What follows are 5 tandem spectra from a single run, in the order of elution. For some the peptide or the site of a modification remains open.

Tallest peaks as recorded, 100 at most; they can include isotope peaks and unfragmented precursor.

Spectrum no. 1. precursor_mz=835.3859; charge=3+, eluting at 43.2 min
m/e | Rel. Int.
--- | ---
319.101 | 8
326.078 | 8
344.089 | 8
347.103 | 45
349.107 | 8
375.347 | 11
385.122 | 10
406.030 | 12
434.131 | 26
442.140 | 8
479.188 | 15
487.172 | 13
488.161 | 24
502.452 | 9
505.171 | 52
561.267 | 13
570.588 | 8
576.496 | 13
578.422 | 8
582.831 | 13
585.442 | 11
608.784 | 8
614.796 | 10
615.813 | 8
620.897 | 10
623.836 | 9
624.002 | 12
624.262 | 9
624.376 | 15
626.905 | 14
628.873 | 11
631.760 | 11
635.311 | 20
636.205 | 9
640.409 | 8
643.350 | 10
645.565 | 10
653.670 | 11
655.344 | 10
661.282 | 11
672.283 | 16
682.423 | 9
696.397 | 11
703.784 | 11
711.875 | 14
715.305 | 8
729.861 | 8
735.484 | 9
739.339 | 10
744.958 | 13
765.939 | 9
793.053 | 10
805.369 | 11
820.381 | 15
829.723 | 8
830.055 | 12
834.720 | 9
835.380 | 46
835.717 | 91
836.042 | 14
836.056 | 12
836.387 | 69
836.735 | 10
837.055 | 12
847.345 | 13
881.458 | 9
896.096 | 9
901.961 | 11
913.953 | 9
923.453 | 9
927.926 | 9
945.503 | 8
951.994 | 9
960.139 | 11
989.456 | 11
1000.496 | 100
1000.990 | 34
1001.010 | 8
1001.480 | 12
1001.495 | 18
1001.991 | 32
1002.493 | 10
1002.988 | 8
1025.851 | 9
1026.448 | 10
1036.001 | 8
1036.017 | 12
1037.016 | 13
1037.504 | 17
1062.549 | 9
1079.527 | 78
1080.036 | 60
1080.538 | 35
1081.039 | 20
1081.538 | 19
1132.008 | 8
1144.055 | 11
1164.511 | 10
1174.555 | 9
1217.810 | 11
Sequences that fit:
1. (+57.02)-C(+57.02)ESAPGC(+57.02)GVWQRPVIDNPNYK, probability 40%
Observed mass: 2503.136 Da
Annotation: 1000.50 y17++, 1079.53 y19++, 1080.04 y19++ iso1, 505.17 b4, 347.10 b2, 1080.54 y19++ iso2, 1000.99 y17++ iso1, 1001.99 y17++ iso3, 434.13 b3, 635.31 y5, 1081.04 y19++ iso3, 1001.50 y17++ iso2, 1036.02 y18++, 830.06 precursor-NH3+++ iso1, 1144.06 y20++, 923.45 y15++, 829.72 precursor-NH3+++

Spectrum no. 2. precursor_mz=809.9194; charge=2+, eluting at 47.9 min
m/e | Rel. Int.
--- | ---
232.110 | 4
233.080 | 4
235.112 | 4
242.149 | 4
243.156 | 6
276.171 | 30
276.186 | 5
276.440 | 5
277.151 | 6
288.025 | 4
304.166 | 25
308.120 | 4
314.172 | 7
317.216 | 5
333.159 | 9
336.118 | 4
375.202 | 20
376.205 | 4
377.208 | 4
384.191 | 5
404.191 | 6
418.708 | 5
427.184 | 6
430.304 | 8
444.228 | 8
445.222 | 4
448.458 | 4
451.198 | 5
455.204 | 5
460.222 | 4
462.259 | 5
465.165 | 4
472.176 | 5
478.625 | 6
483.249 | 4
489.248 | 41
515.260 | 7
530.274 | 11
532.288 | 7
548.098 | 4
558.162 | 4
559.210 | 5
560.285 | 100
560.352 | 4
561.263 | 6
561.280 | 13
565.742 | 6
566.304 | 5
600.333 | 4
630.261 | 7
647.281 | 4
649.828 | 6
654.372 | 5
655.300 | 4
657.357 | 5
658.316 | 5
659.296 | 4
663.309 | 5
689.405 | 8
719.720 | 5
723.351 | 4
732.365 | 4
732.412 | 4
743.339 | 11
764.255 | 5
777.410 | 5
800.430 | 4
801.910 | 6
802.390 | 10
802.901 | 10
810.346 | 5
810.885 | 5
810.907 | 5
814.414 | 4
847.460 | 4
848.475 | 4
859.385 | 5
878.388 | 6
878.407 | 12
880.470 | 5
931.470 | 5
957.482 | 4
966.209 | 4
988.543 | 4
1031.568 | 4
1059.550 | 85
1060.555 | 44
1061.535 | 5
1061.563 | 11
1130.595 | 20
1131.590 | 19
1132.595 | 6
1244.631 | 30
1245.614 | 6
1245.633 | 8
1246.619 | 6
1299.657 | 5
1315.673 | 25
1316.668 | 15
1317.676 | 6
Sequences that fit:
1. (+57.02)-VFANAPDSAC(+57.02)VIGLK, probability 75%
Observed mass: 1617.824 Da
Annotation: 560.29 b5, 1059.55 y10, 1060.56 y10 iso1, 489.25 b4, 276.17 a2, 1244.63 y12, 304.17 b2, 1315.67 y13, 375.20 b3, 1130.60 y11, 1131.59 y11 iso1, 1316.67 y13 iso1, 1061.56 y10 iso2, 530.27 y10++, 444.23 internal AC(+57.02)VI, 430.30 y4, 689.41 y6, 1245.63 y12 iso1, 532.29 a5, 1317.68 y13 iso2, 649.83 y13-NH3++, 404.19 internal FANA, 1132.60 y11 iso2, 317.22 y3, 859.39 b8, 847.46 y8, 376.21 b3 iso1, 723.35 y14-NH3++

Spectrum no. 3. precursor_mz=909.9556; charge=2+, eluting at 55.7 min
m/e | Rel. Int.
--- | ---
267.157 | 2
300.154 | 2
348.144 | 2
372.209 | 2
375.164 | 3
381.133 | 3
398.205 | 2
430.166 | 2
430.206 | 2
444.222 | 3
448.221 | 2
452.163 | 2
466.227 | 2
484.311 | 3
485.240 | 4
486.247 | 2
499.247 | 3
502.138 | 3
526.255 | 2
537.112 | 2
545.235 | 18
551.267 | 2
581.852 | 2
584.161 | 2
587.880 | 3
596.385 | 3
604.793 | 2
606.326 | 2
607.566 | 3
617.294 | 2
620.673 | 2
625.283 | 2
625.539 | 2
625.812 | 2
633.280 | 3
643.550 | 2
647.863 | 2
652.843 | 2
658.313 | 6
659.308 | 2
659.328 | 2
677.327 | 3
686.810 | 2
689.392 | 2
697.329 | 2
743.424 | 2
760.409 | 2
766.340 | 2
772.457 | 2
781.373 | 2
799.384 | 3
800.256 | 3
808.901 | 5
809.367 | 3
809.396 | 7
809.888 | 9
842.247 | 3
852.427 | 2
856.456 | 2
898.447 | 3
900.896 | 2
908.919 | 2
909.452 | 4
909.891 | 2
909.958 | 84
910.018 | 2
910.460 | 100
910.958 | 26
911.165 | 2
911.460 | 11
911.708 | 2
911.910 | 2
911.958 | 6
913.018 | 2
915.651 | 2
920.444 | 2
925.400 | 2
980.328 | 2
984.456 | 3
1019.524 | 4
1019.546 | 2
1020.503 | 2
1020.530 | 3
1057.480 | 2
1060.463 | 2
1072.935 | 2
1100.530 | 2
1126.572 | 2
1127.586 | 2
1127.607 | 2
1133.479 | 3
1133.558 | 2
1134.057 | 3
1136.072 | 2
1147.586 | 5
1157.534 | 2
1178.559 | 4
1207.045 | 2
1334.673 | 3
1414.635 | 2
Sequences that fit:
1. (+57.02)-RTDDIPVWDQEFLK, probability 30%
Observed mass: 1817.897 Da
Annotation: 910.46 precursor++ iso1, 909.96 precursor++, 910.96 precursor++ iso2, 545.24 b4, 911.46 precursor++ iso3, 658.31 b5, 430.21 b3

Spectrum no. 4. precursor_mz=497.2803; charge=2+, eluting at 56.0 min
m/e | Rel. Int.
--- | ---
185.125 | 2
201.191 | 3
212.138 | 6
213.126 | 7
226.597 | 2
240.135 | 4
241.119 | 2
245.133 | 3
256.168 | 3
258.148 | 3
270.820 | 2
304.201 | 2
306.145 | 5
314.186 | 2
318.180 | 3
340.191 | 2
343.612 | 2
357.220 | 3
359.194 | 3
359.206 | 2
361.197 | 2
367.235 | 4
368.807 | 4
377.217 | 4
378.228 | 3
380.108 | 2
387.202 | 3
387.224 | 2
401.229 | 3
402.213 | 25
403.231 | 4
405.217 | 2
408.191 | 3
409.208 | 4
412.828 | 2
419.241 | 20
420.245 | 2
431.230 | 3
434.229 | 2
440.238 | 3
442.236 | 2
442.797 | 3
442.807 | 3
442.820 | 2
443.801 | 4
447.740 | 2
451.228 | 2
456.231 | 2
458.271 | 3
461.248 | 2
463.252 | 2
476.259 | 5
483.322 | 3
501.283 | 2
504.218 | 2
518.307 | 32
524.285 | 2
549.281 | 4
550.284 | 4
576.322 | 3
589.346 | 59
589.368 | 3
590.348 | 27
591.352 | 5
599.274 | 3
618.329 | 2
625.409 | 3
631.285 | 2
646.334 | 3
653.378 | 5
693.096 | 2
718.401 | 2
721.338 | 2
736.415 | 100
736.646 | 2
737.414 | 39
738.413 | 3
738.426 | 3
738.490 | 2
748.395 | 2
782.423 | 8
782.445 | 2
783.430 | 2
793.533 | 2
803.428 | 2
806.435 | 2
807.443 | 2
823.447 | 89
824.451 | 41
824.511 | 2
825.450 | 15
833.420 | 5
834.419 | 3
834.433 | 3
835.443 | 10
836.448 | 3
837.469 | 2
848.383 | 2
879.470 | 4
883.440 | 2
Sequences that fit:
1. (+57.02)-LSFAVPFR, probability 85%
Modifications: carbamidomethylation on the N-terminus | Chemical formula: C48H72N12O11 | Precursor mass error: +1.7 ppm | Matched intensity: 70% | Source protein: DNA-dependent protein kinase catalytic subunit (PRKDC, P78527) | Observed mass: 992.546 Da
Annotation: 736.42 y6, 823.45 y7, 589.35 y5, 824.45 y7 iso1, 737.41 y6 iso1, 518.31 y4, 590.35 y5 iso1, 402.21 y3-NH3, 419.24 y3, 825.45 y7 iso2, 476.26 b4, 306.15 internal SFA, 591.35 y5 iso2, 377.22 a3, 240.14 b2-H2O, 401.23 y3-H2O, 258.15 b2, 738.41 y6 iso2, 387.20 b3-H2O, 318.18 internal FAV, 501.28 y4-NH3, 806.44 y7-NH3, 420.25 y3 iso1, 405.22 b3

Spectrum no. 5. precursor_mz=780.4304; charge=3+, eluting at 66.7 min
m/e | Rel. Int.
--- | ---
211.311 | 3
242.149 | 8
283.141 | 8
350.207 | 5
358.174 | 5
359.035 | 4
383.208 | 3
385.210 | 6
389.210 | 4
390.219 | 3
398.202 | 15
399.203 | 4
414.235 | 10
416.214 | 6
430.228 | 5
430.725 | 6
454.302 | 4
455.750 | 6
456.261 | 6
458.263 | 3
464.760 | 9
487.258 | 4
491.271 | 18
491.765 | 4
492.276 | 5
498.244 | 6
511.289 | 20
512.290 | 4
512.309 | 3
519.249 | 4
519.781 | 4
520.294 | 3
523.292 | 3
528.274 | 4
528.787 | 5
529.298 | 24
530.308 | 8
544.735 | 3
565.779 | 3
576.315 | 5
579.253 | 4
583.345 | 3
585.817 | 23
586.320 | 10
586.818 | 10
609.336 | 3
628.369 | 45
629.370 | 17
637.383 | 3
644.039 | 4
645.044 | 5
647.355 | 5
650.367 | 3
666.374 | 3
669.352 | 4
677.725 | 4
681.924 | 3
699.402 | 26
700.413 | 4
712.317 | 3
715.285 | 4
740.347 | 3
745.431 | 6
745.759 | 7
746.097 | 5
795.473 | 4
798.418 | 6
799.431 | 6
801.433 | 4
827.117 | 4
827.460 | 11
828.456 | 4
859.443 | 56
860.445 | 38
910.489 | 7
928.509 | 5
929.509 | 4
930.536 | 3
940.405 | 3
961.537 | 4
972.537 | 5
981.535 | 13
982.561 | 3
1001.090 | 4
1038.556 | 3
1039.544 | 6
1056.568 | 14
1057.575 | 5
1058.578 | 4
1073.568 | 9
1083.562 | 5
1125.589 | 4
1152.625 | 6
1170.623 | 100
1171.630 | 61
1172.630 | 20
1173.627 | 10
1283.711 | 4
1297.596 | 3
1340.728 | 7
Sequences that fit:
1. (+57.02)-IASSIVAQTAGIPTLPWSGSGLR, probability 75%
Observed mass: 2338.269 Da
Annotation: 1170.62 y11, 1171.63 y11 iso1, 859.44 y8, 628.37 b6, 860.45 y8 iso1, 699.40 b7, 529.30 b5, 585.82 y11++, 1172.63 y11 iso2, 511.29 b5-H2O, 629.37 b6 iso1, 398.20 b4-H2O, 1056.57 b11, 981.54 b10-H2O, 827.46 b8, 586.32 y11++ iso1, 1173.63 y11 iso3, 586.82 y11++ iso2, 1073.57 y10, 242.15 b2, 1340.73 y13, 910.49 b9-H2O, 416.21 b4, 1152.63 b12-NH3, 1039.54 b11-NH3, 430.23 y8++, 1057.58 b11 iso1, 928.51 b9, 528.79 y10-NH3++, 576.32 y6, 972.54 y9, 358.17 internal QTAG, 512.29 b5-H2O iso1, 828.46 b8 iso1, 929.51 b9 iso1, 1058.58 b11 iso2, 399.20 b4-H2O iso1, 1283.71 y12, 1038.56 b11-H2O

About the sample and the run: Organism of origin: Homo sapiens. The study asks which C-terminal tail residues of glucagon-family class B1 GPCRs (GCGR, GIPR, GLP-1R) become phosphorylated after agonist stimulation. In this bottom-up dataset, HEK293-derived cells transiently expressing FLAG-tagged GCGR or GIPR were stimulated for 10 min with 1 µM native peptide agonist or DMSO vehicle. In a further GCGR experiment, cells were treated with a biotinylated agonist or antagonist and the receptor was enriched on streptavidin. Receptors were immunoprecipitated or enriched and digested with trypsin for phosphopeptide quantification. The sample: strain: FreeStyle 293-F; material: cells; treatment: vehicle (DMSO); time: 10 min. Proteolysis: trypsin.